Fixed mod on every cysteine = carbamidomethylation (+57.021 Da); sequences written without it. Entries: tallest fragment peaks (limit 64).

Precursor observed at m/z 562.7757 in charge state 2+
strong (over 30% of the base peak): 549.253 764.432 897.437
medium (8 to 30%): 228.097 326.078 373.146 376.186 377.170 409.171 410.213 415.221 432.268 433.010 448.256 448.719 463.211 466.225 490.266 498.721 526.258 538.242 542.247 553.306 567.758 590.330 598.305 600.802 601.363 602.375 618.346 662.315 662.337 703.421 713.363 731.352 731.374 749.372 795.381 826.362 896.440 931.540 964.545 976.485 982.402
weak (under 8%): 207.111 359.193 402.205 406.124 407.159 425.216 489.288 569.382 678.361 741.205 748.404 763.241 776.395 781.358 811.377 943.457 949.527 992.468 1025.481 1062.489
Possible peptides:
* VEFSITAN(+0.98)DK	95%
Modifications: deamidation on N8 | Calculated monoisotopic mass: 1123.5397 Da | Mass error: -2.6 ppm | Bonds covered: 6 of 9 | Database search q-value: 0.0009 | Neutral mass: 1123.537 Da | Residues whose order the peaks leave open: T6-A7, N8-K10
Fragment ions:
y5: 549.253
y6: 662.337
y7: 749.372
y8: 896.440
y3: 377.170
y8++: 448.719
b3: 376.186
y7-H2O: 731.352
b4: 463.211
y9: 1025.481

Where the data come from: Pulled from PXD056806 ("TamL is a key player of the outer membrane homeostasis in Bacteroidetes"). Origin (species): Flavobacterium johnsoniae. The protease here was trypsin. What were the spectra measured on? timsTOF Pro.